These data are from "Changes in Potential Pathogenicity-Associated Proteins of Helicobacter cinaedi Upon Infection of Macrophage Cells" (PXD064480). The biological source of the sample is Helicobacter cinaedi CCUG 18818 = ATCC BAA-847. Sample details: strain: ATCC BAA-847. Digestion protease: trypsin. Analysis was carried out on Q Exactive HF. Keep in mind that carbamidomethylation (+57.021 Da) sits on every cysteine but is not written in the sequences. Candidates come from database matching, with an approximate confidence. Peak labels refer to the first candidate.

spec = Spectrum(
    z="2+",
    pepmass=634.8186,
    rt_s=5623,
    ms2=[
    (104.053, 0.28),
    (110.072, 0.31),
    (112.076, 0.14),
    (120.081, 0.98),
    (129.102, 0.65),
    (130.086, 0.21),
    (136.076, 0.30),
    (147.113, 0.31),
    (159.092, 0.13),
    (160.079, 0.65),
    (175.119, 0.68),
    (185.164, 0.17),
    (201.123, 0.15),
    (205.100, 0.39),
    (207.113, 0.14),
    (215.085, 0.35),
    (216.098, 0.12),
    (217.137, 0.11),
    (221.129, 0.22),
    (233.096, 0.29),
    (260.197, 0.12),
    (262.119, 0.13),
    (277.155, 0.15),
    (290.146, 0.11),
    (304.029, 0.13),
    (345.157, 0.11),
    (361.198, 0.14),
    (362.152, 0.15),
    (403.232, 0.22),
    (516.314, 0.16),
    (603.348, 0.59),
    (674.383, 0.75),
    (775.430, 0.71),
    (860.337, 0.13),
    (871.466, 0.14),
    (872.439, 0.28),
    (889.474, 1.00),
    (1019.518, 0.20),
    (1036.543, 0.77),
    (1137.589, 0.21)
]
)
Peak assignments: 175.119 y1 +R, 290.146 y2 +D, 403.232 y3 +L, 516.314 y4 +I, 603.348 y5 +S, 674.383 y6 +A, 775.430 y7 +T, 889.474 y8 +N, 1036.543 y9 +F, 1137.589 y10 +T, 233.096 b2 +MT, 871.466 y8-H2O, 1019.518 y9-NH3, 215.085 b2-H2O, 362.152 b3-H2O, 205.100 a2, 201.123 int(SI), 216.098 int(NT), 262.119 int(FN), 104.053 immonium M, 120.081 immonium F
Peptide candidates:
* MTFNTASILDR [0.99]
Chemical formula: C54H89N15O18S
Monoisotopic mass: 1267.6231 Da
Mass error: -0.3 ppm
Bonds covered: 10 of 10
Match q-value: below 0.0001
Protein match: Flagellar biosynthesis protein FlhA (flhA, A0ABN0B812)
Position in protein: 1-11
Measured neutral mass: 1267.623 Da
Order taken from the database: none